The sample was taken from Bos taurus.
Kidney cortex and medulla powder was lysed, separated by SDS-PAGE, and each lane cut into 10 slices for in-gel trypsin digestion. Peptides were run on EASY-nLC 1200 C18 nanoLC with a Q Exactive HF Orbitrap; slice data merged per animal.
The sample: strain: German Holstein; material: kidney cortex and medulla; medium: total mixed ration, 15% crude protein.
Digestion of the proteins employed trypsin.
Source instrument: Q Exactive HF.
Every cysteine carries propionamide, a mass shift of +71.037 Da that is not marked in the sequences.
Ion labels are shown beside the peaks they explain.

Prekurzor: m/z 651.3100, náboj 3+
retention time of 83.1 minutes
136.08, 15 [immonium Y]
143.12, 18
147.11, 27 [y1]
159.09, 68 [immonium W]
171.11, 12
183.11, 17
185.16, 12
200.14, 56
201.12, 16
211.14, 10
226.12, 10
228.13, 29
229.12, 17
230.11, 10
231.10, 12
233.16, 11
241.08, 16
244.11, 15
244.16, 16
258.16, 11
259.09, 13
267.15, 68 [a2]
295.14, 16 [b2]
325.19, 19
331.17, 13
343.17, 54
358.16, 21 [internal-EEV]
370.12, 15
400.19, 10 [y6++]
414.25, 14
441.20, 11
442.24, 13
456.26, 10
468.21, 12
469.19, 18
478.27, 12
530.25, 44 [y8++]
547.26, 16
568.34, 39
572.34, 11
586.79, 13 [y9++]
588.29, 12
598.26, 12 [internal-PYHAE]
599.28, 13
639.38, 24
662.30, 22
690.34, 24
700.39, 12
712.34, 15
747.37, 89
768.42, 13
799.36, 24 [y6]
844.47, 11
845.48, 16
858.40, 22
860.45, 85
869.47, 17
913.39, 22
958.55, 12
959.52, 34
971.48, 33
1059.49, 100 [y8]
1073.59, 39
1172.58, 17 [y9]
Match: FFQEEVIPYHAEWEK
Match probability: 90%
Could also be: none found
PTMs: none
Monoisotopic mass: 1950.9152 Da
Precursor error: -3.6 ppm
Matched intensity: 29%
Protein's organism: Bos taurus
Precursor neutral mass: 1950.908 Da